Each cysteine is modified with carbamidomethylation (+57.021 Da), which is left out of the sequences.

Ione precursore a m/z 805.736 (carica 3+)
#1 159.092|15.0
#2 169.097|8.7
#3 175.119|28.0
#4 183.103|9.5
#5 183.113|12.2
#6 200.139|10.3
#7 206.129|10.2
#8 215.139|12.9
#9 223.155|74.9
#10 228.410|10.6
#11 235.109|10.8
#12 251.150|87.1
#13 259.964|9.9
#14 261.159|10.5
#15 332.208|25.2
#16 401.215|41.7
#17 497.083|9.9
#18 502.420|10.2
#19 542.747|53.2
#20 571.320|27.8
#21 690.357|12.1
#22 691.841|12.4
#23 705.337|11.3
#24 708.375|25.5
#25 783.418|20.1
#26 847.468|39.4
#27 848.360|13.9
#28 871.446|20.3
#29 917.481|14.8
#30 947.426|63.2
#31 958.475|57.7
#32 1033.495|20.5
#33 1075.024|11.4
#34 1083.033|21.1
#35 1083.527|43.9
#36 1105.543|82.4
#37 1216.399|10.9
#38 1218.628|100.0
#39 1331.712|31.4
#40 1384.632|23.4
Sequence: HLVGFDYDHLLFSYHGIPER (high)
Modified residues: none; Chemical formula: C114H159N29O30; Monoisotopic mass: 2414.1808 Da; Intensity explained: 74%; Bonds covered: 12 of 19; Organism: Flavobacterium johnsoniae; Precursor neutral mass: 2414.186 Da
Fragment annotation: [(175.119, "y1 +R"), (401.215, "y3 +PE"), (571.320, "y5 +GI"), (708.375, "y6 +H"), (871.446, "y7 +Y"), (958.475, "y8 +S"), (1105.543, "y9 +F"), (1218.628, "y10 +L"), (1331.712, "y11 +L"), (1033.495, "y17++"), (1083.033, "y18++ +V"), (251.150, "b2 +HL"), (947.426, "b8"), (542.747, "b9++ +H"), (332.208, "b3-H2O"), (223.155, "a2"), (235.109, "int FS"), (261.159, "int LF"), (1083.527, "y18++ isotope")]

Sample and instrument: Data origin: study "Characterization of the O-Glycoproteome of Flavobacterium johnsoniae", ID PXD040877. Sample source (organism): Flavobacterium johnsoniae UW101. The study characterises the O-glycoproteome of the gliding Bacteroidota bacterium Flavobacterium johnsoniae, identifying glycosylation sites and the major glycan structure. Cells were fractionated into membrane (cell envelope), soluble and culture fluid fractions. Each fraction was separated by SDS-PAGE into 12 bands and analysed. Experimental condition: strain: UW101; extract: SDS-PAGE gel bands, trypsin digest. Protease: trypsin. Instrument = Orbitrap Fusion Lumos.